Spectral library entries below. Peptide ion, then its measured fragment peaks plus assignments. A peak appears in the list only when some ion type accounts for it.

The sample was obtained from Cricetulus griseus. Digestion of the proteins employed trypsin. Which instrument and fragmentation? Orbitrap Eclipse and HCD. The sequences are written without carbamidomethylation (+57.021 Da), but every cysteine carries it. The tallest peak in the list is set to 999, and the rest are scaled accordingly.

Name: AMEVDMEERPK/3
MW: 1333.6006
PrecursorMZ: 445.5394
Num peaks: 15
147.112 999 y(1)
175.089 839 a(2)
203.085 216 b(2)
244.166 319 y(2)
400.267 161 y(3)
452.712 186 y(7)²⁺
502.245 212 y(8)²⁺
529.307 370 y(4)
557.762 609 y(9)-H2O²⁺
566.769 368 y(9)²⁺
632.282 135 y(10)²⁺
658.348 466 y(5)
789.386 309 y(6)
904.415 679 y(7)
1003.487 198 y(8)
Reliability: 0.99

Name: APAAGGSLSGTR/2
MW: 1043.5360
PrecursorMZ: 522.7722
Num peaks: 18
115.087 109 internal-AA-CO
141.102 644 a(2)
143.081 76 internal-AA
169.097 738 b(2)
175.118 333 y(1)
222.123 81 b(3)-H2O
240.134 611 b(3)
283.176 109 a(4)
297.156 119 internal-PAAG
311.172 165 b(4)
420.221 140 y(4)
487.255 999 y(11)²⁺
513.764 131 precursor-H2O²⁺
620.331 113 y(6)
677.358 228 y(7)
734.377 958 y(8)
805.413 928 y(9)
876.448 988 y(10)
Reliability: 0.99

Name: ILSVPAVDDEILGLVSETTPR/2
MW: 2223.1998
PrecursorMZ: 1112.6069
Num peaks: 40
169.097 97 internal-PA
199.180 172 a(2)
227.175 270 b(2)
268.164 76 internal-VPA
272.170 72 y(2)
282.181 37 internal-LSV-H2O
296.196 538 b(3)-H2O
300.192 38 internal-LSV
314.207 294 b(3)
373.218 48 y(3)
383.190 88 internal-PAVD
385.280 79 a(4)
395.264 224 b(4)-H2O
413.276 30 b(4)
473.189 28 internal-DDEI
474.265 62 y(4)
498.218 63 internal-PAVDD
563.354 22 b(6)-H2O
581.366 18 b(6)
603.309 45 y(5)
627.257 86 internal-PAVDDE
662.425 21 b(7)-H2O
690.340 242 y(6)
789.408 185 y(7)
897.466 27 y(17)-H2O²⁺
902.490 58 y(8)
906.473 275 y(17)²⁺
956.002 35 y(18)²⁺
956.504 47 y(18)²⁺ isotope
959.512 419 y(9)
1072.595 291 y(10)
1185.683 93 y(11)
1314.734 81 y(12)
1429.741 91 y(13)
1544.777 238 y(14)
1643.865 98 y(15)
1714.878 63 y(16)
1715.882 74 y(16) isotope
1794.928 29 y(17)-NH3
1811.939 999 y(17)
Reliability: 0.99

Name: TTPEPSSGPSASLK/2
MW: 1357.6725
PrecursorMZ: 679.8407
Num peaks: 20
147.113 100 y(1)
173.129 65 internal-SL-CO
175.104 32 a(2)
199.107 263 internal-TP
200.113 31 internal-TP isotope
201.125 28 internal-SL
203.102 104 b(2)
227.102 481 internal-PE
260.198 38 y(2)
465.746 575 y(10)²⁺
578.795 290 y(12)²⁺
602.359 29 y(6)
629.322 29 y(13)²⁺
659.372 63 y(7)
746.406 67 y(8)
833.444 78 y(9)
912.475 39 y(10)-H2O
930.485 999 y(10)
1059.542 51 y(11)
1156.578 198 y(12)
Reliability: 0.99

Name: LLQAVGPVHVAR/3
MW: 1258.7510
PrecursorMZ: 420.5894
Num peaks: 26
143.118 114 internal-AV-CO
155.081 197 internal-GP
169.133 89 internal-PV-CO
171.112 106 internal-AV
172.107 97 internal-QA-CO
175.119 205 y(1)
197.128 115 internal-PV
199.180 832 a(2)
200.103 97 internal-QA
227.175 210 b(2)
241.645 211 y(4)²⁺
246.155 106 y(2)
313.187 88 internal-LQA
339.704 282 y(6)²⁺
345.223 223 y(3)
355.235 55 b(3)
368.215 999 y(7)²⁺
417.752 262 y(8)²⁺
453.269 270 y(9)²⁺
482.281 388 y(4)
508.785 582 y(10)-NH3²⁺
581.350 75 y(5)
678.399 254 y(6)
735.424 729 y(7)
834.492 310 y(8)
905.536 94 y(9)
Reliability: 0.99